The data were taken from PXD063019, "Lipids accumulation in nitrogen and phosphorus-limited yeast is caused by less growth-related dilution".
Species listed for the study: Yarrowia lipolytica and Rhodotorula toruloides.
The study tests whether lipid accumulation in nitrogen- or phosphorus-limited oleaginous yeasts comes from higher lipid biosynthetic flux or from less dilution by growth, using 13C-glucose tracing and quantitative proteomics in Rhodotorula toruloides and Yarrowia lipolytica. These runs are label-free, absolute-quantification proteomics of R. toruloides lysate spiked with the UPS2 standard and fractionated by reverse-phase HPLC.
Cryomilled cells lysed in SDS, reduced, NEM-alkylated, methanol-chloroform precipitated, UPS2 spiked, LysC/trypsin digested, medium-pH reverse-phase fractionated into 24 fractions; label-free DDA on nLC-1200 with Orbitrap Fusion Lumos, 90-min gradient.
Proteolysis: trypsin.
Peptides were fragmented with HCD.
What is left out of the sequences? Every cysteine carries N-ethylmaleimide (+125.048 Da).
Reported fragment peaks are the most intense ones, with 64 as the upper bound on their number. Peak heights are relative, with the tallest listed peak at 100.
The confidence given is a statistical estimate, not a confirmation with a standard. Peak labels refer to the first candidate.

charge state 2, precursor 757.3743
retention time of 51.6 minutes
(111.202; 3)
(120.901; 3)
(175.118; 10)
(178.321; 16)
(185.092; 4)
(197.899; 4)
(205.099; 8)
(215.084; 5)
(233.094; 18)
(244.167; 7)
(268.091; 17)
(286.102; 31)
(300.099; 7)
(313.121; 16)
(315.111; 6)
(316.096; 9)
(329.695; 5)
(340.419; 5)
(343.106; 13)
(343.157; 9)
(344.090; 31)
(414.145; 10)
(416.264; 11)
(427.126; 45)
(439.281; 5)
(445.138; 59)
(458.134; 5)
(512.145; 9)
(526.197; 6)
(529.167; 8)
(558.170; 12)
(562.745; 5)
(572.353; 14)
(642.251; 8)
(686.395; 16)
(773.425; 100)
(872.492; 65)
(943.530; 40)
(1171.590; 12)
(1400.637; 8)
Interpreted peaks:
- y1, 175.12
- y3, 416.26
- y5, 572.35
- y6, 686.40
- y7, 773.43
- y8, 872.49
- y9, 943.53
- y10, 1171.59
- y12, 1400.64
- b3, 343.16
- b5, 642.25
- CA internal, 300.10
- NC-CO internal, 315.11
- NC internal, 343.11
- NCA internal, 414.15
- DNC internal, 458.13
- DNCA internal, 529.17
Peptide: LDNCAVSNGVQIR 99%
Chemical formula: C62H104N20O22S; Calculated mass: 1512.7355 Da; Mass error: -0.9 ppm; Intensity explained: 51%; Backbone bonds with an ion: 9 of 12; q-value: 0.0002; Source protein: Translation initiation factor eIF2B subunit gamma (FGENESH: predicted gene_3.120, A0A0K3CAC8); Organism: Rhodotorula toruloides; Precursor neutral mass: 1512.734 Da; Residues whose order the peaks leave open: D2-N3, G9-V10, Q11-I12